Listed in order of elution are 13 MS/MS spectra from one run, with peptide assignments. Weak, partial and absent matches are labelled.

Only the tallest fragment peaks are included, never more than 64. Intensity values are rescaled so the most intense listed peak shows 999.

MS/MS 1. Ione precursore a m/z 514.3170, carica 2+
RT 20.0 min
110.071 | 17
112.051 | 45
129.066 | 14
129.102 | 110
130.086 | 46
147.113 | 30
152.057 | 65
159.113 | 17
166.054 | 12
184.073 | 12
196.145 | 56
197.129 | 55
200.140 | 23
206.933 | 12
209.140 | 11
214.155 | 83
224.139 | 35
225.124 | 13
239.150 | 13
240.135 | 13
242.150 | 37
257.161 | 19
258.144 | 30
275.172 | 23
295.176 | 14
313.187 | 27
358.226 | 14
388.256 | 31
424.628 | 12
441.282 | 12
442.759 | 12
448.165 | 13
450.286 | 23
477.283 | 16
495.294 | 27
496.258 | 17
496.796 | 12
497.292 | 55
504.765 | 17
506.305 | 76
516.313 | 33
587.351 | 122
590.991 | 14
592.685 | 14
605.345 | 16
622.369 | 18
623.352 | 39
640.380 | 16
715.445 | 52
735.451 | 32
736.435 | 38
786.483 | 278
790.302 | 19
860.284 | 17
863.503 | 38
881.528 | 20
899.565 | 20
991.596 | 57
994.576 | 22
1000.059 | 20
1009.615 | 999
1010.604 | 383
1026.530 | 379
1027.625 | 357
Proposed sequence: QLAKAQLQK (99%)
Calculated mass: 1026.6186 Da; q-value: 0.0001; Protein's organism: Homo sapiens
Ion assignments: y1-H2O = 129.102; y1-NH3 = 130.086; y1 = 147.113; a2 = 214.155; b2-H2O = 224.139; b2-NH3 = 225.124; b2 = 242.150; y2-H2O = 257.161; y2-NH3 = 258.144; y2 = 275.172; b3-H2O = 295.176; b3 = 313.187; y6++ = 358.226; y3 = 388.256; b4 = 441.282; y8++ = 450.286; b5-NH3 = 495.294; y4 = 516.313; y5 = 587.351; b6-H2O = 622.369; b6-NH3 = 623.352; b6 = 640.380; y6 = 715.445; b7-H2O = 735.451; b7-NH3 = 736.435; y7 = 786.483; b8-H2O = 863.503; b8 = 881.528; y8 = 899.565; prec = 1027.625

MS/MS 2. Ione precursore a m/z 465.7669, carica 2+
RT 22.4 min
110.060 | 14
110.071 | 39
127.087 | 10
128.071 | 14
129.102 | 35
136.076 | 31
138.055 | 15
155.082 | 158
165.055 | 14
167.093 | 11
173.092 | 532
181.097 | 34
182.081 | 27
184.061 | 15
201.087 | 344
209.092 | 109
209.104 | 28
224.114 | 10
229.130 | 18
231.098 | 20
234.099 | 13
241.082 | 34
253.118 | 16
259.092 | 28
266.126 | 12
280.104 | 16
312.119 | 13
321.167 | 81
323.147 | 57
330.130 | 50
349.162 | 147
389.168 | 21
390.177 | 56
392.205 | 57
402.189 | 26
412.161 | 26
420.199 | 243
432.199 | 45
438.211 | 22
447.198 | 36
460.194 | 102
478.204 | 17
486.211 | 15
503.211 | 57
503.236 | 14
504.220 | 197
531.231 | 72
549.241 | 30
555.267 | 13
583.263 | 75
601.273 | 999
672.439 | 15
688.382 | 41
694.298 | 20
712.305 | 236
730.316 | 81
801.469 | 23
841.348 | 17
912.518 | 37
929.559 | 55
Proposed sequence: EEAGVKGKL (90%)
Calculated mass: 929.5182 Da; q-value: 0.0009
Ion assignments: a2 = 231.098; b2-H2O = 241.082; b2 = 259.092; b3-H2O = 312.119; b3 = 330.130; b5 = 486.211; y7 = 672.439; y8 = 801.469
Probable co-eluting peptide: AEEPGGHAY [z=2] - y1 = 182.081; b2 = 201.087; y2 = 253.118; y3 = 390.177; y4 = 447.198; y5 = 504.220; y6 = 601.273; y7 = 730.316

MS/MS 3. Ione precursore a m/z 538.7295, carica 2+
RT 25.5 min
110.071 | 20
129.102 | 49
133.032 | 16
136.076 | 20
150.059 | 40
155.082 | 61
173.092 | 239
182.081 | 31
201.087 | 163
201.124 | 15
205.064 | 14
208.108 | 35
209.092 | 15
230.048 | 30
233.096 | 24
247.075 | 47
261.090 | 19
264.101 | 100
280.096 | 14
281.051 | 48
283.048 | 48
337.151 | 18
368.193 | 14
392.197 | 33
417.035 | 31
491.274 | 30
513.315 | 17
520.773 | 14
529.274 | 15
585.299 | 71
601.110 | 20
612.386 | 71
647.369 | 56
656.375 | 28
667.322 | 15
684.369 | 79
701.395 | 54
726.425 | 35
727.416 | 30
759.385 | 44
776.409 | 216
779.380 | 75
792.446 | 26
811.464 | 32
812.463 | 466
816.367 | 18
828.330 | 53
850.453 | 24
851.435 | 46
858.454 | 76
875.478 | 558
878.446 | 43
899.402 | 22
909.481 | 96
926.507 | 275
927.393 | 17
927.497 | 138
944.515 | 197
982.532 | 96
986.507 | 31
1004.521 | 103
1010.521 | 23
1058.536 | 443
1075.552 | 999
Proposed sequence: MESSHQQVM (80%)
Ion assignments: imm H = 110.071; y1 = 150.059; a2 = 233.096; b2 = 261.090; y7 = 816.367; b7 = 828.330; a8 = 899.402; b8 = 927.393
Probable co-eluting peptide: AEVERVKNM [z=2] - b2 = 201.087; y2 = 264.101; y3 = 392.197; b5 = 585.299; y5 = 647.369; b6 = 684.369; y6 = 776.409; b7 = 812.463; y7 = 875.478; b8 = 926.507; y8 = 1004.521

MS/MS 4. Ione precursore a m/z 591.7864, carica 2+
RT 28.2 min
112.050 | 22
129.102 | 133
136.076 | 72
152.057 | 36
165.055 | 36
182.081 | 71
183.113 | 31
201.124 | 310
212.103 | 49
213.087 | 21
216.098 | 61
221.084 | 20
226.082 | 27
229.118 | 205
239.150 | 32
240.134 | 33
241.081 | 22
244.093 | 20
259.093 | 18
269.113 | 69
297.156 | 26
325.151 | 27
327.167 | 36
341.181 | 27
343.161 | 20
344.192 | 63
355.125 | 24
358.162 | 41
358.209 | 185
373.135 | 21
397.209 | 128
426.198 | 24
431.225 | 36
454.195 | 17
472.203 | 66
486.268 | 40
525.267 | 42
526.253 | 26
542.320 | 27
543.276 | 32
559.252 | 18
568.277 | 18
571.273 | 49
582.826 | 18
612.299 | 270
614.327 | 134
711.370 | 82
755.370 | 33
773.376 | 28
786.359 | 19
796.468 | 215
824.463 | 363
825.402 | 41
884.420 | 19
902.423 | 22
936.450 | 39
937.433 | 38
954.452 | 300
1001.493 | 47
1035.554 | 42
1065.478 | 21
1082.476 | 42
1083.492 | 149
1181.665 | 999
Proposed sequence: VEENVSQKSY (99%)
Calculated mass: 1181.5564 Da; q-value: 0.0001; Protein's organism: Homo sapiens
Ion assignments: imm Y = 136.076; y1 = 182.081; a2 = 201.124; b2 = 229.118; y2 = 269.113; internal-ENV-H2O = 325.151; internal-ENV = 343.161; internal-SQK = 344.192; internal-EEN-H2O = 355.125; b3 = 358.162; internal-EEN = 373.135; y3 = 397.209; internal-SQKS = 431.225; b4-H2O = 454.195; b4 = 472.203; y4 = 525.267; a5 = 543.276; b5 = 571.273; y5 = 612.299; y6 = 711.370; b7 = 786.359; y8-H2O = 936.450; y8-NH3 = 937.433; y8 = 954.452; b9 = 1001.493; y9-H2O = 1065.478; y9 = 1083.492

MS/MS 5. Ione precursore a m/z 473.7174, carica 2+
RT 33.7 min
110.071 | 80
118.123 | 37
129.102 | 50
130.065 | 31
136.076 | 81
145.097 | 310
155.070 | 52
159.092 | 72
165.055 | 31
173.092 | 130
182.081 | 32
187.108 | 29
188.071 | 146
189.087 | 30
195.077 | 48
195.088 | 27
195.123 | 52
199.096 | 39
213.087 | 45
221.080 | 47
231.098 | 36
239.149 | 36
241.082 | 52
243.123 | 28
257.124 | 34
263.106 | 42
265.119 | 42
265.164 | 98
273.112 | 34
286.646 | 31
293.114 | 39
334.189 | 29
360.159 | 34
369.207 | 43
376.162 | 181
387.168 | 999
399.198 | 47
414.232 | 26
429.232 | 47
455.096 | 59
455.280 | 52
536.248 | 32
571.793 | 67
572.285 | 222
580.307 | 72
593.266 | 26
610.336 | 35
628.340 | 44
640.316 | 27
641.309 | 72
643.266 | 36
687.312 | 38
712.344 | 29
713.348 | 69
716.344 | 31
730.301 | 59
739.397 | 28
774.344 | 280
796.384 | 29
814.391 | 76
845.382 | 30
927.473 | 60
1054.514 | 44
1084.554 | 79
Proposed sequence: TASDPVHGY (99%)
Calculated mass: 945.4192 Da; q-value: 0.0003; Protein's organism: Homo sapiens
Ion assignments: imm H = 110.071; imm Y = 136.076; a2 = 145.097; b2 = 173.092; y1 = 182.081; y5++ = 286.646; internal-PVH = 334.189; y3 = 376.162; y5 = 572.285; y6 = 687.312; y7 = 774.344; y8 = 845.382

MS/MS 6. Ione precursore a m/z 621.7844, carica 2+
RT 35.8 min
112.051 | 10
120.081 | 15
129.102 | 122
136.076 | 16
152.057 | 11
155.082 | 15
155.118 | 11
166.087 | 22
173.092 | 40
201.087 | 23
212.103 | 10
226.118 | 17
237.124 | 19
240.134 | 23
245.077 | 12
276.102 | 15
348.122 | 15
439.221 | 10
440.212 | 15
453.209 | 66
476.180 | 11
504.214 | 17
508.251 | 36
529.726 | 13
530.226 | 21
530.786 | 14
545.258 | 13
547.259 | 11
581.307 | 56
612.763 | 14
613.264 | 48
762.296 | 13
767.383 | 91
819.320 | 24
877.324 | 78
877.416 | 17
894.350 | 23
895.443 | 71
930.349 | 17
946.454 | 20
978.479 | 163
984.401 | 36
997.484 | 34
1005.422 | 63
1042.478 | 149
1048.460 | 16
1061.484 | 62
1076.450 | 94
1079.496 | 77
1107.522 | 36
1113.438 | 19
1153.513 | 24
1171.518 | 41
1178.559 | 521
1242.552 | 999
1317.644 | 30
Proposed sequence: AEM[+15.9949]QWKRDY (99%)
Calculated mass: 1241.5499 Da; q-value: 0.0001; Protein's organism: Homo sapiens
Ion assignments: imm Y = 136.076; a2 = 173.092; b2 = 201.087; b3 = 348.122; y6-H2O++ = 439.221; y3 = 453.209; b4 = 476.180; y4 = 581.307; prec-NH3++ = 613.264; y5 = 767.383; y6 = 895.443; b7 = 946.454; y7-CH4SO = 978.479; b8-CH4SO = 997.484; y7 = 1042.478; b8 = 1061.484; y8-CH4SO = 1107.522; y8-H2O = 1153.513; y8 = 1171.518; prec = 1242.552
Probable co-eluting peptide: KEMDEEDKAF [z=2] - y1 = 166.087; y2 = 237.124; b4 = 504.214; b6 = 762.296; b7 = 877.324; y8 = 984.401; b8 = 1005.422; b9 = 1076.450; y9 = 1113.438

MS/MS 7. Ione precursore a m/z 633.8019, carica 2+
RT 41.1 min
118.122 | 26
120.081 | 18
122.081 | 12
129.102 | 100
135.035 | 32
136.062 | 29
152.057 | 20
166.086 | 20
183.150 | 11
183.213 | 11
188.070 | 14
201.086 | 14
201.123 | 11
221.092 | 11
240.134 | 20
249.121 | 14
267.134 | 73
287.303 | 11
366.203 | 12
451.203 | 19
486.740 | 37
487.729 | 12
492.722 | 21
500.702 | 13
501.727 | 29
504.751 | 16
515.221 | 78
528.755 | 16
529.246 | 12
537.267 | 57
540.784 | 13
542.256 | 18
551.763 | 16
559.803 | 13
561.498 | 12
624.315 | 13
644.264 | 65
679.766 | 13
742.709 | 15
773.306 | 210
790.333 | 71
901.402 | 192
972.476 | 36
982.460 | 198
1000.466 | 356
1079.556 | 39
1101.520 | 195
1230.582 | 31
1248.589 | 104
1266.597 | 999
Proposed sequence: RENDEEKVTF (99%)
Calculated mass: 1265.5888 Da; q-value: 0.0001; Protein's organism: Homo sapiens
Ion assignments: imm F = 120.081; y1 = 166.086; internal-VT = 201.123; y2-H2O = 249.121; y2 = 267.134; y3 = 366.203; b7++ = 451.203; b4 = 515.221; b9-H2O++ = 542.256; b5 = 644.264; b6 = 773.306; b7 = 901.402; a8 = 972.476; b8-H2O = 982.460; b8 = 1000.466; b9 = 1101.520; prec = 1266.597

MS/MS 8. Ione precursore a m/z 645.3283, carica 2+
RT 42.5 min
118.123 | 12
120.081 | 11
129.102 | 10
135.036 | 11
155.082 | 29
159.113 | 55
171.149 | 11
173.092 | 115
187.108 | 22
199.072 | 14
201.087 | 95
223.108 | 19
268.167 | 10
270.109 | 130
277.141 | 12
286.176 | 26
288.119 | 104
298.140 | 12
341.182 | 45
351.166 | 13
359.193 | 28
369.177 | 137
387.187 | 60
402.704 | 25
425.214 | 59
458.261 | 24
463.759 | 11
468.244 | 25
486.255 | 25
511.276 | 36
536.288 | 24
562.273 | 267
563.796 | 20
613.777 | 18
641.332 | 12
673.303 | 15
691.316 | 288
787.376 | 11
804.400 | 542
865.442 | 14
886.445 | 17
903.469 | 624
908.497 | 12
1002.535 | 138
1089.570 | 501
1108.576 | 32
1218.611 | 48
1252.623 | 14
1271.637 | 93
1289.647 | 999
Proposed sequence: AESVVLEHRSY (99%)
Calculated mass: 1288.6412 Da; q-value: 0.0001; Protein's organism: Homo sapiens
Ion assignments: internal-SV-CO = 159.113; a2 = 173.092; internal-SV = 187.108; b2 = 201.087; internal-SVV-H2O = 268.167; b3-H2O = 270.109; internal-SVV = 286.176; b3 = 288.119; a4 = 359.193; b4-H2O = 369.177; b4 = 387.187; y6++ = 402.704; y3 = 425.214; a5 = 458.261; b5-H2O = 468.244; b5 = 486.255; b9++ = 511.276; y9-H2O++ = 536.288; y4 = 562.273; y5-H2O = 673.303; y5 = 691.316; y6-NH3 = 787.376; y6 = 804.400; b8 = 865.442; y7-NH3 = 886.445; y7 = 903.469; y8 = 1002.535; y9 = 1089.570; b10 = 1108.576; y10 = 1218.611; prec = 1289.647

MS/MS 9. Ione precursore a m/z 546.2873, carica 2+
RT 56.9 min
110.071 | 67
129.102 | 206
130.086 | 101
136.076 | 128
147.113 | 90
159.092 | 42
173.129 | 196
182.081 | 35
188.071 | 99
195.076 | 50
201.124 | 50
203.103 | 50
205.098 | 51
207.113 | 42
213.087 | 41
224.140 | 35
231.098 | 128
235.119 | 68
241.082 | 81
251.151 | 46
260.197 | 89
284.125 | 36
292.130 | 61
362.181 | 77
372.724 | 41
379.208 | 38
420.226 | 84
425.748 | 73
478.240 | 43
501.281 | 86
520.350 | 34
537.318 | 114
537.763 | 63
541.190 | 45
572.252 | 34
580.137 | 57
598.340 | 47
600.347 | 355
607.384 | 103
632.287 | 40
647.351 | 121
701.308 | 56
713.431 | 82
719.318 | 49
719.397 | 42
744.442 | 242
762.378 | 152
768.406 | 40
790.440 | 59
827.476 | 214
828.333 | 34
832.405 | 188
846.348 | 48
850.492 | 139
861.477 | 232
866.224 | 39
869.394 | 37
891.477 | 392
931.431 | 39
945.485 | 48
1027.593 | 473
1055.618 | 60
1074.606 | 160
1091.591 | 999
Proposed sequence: TEAAMKVRW (90%)
Calculated mass: 1090.5593 Da; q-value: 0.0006; Protein's organism: Homo sapiens
Ion assignments: imm W = 159.092; a2 = 203.103; y1 = 205.098; b2-H2O = 213.087; b2 = 231.098; b3-H2O = 284.125; y5 = 719.397; y6 = 790.440; y7 = 861.477
Probable co-eluting peptide: SLM[+15.9949]HSFILK [z=2] - y1 = 147.113; b2 = 201.124; y2 = 260.197; y4 = 520.350; b5 = 572.252; y5 = 607.384; b6 = 719.318; y6 = 744.442; b7 = 832.405; y7 = 891.477; b8 = 945.485

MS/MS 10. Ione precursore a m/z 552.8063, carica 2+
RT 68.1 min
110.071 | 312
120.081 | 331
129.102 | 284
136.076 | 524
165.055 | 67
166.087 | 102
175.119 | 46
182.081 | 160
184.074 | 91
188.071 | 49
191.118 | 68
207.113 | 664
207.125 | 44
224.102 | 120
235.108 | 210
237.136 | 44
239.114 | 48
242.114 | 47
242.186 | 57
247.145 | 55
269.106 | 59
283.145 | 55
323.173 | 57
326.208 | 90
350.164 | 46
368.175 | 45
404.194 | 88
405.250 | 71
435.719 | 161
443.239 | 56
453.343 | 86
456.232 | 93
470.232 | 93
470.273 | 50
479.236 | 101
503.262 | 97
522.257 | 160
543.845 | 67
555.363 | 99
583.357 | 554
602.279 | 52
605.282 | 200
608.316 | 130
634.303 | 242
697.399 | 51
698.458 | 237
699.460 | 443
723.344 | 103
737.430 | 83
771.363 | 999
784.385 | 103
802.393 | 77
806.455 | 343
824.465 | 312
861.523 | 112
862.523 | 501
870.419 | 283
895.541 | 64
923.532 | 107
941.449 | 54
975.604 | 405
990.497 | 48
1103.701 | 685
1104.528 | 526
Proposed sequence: REAIIPGSVY (99%)
Calculated mass: 1103.5975 Da; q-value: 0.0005; Protein's organism: Homo sapiens
Ion assignments: imm Y = 136.076; y1 = 182.081; internal-PGS-H2O = 224.102; internal-PGS = 242.114; b4 = 470.273; y5 = 522.257; a5 = 555.363; b5 = 583.357; b7 = 737.430; b8-H2O = 806.455; b8 = 824.465; a9 = 895.541; b9 = 923.532
Probable co-eluting peptide: AYVHMVTHF [z=2] - y1 = 166.087; b2 = 235.108; y3 = 404.194; y4 = 503.262; b5 = 602.279; y5 = 634.303; y6 = 771.363; b7 = 802.393

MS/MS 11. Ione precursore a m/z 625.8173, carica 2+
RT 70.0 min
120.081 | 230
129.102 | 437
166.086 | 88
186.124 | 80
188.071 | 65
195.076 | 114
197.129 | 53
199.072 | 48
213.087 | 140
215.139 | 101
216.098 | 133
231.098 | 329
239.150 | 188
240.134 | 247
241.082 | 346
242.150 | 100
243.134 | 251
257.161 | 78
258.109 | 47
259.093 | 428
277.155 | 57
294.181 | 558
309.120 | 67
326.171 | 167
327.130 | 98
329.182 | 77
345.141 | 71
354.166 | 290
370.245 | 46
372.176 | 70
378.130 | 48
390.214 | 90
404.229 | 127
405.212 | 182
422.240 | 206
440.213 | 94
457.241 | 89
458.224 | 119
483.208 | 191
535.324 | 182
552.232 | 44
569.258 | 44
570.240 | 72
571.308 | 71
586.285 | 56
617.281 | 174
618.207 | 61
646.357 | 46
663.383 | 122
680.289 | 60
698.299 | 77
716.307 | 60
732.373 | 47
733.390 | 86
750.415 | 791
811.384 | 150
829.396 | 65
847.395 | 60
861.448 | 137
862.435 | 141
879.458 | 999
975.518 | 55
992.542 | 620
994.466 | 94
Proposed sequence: EEIESQIQKF (99%)
Calculated mass: 1249.6190 Da; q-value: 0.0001; Protein's organism: Homo sapiens
Ion assignments: imm F = 120.081; y1 = 166.086; internal-EI-CO = 215.139; internal-SQ = 216.098; a2 = 231.098; b2-H2O = 241.082; internal-QI = 242.150; internal-EI = 243.134; internal-QK = 257.161; b2 = 259.093; y2-NH3 = 277.155; y2 = 294.181; internal-ESQ-H2O = 327.130; internal-SQI = 329.182; internal-ESQ = 345.141; b3-H2O = 354.166; internal-IQK = 370.245; b3 = 372.176; y3-H2O = 404.229; y3-NH3 = 405.212; y3 = 422.240; internal-SQIQ = 457.241; internal-IESQ = 458.224; b4-H2O = 483.208; y4 = 535.324; b5-H2O = 570.240; y5-NH3 = 646.357; y5 = 663.383; b6-H2O = 698.299; b6 = 716.307; y6-NH3 = 733.390; y6 = 750.415; b7-H2O = 811.384; b7 = 829.396; y7-H2O = 861.448; y7-NH3 = 862.435; y7 = 879.458; y8-NH3 = 975.518; y8 = 992.542

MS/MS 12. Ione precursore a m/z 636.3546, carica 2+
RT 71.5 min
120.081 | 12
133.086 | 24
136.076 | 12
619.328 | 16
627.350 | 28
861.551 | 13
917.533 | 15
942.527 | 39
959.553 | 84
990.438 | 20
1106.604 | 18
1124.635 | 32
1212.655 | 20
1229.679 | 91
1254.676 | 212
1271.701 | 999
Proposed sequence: RYVRRLDFF (90%)
Calculated mass: 1270.6935 Da; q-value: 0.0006
Ion assignments: imm F = 120.081; imm Y = 136.076; prec-H2O++ = 627.350; b7-NH3 = 942.527; b7 = 959.553; b8 = 1106.604; prec = 1271.701

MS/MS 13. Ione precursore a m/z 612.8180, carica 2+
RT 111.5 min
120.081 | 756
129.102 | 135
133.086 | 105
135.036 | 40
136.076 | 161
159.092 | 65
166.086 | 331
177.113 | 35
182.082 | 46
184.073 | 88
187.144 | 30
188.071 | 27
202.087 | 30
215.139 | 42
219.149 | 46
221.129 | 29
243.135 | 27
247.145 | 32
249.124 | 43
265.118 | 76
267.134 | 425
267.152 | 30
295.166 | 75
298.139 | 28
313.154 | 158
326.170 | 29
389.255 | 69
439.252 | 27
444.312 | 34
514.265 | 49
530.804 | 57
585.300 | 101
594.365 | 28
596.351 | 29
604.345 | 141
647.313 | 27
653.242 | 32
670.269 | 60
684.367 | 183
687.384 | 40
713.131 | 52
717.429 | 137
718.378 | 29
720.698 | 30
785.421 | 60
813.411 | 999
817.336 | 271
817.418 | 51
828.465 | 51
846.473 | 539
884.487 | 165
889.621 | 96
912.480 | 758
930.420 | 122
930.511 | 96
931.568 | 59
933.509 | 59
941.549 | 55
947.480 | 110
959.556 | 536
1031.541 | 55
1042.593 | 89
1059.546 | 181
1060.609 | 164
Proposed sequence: RELDAVEVFF (99%)
Calculated mass: 1223.6186 Da; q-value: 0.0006; Protein's organism: Homo sapiens
Ion assignments: imm F = 120.081; y1 = 166.086; internal-EL-CO = 215.139; internal-VF-CO = 219.149; internal-EL = 243.135; internal-VF = 247.145; y2 = 313.154; b4 = 514.265; b5 = 585.300; b6 = 684.367; a7 = 785.421; b7 = 813.411; a8 = 884.487; b8 = 912.480; b9 = 1059.546
Probable co-eluting peptide: KFLSQLEITF [z=2] - y2 = 267.134; b3 = 389.255; b5 = 604.345; b6 = 717.429; b7 = 846.473; b8 = 959.556; b9 = 1060.609

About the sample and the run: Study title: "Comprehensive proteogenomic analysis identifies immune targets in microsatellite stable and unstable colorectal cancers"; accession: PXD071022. Sample from Homo sapiens. Sample conditions: material: primary tumor tissue (sigmoid colon); clinical group: colon adenocarcinoma; extract: HLA class I peptides (W6/32 immunoprecipitation). Proteolytic digestion was not part of the sample preparation. The instrument in this experiment was Orbitrap Ascend.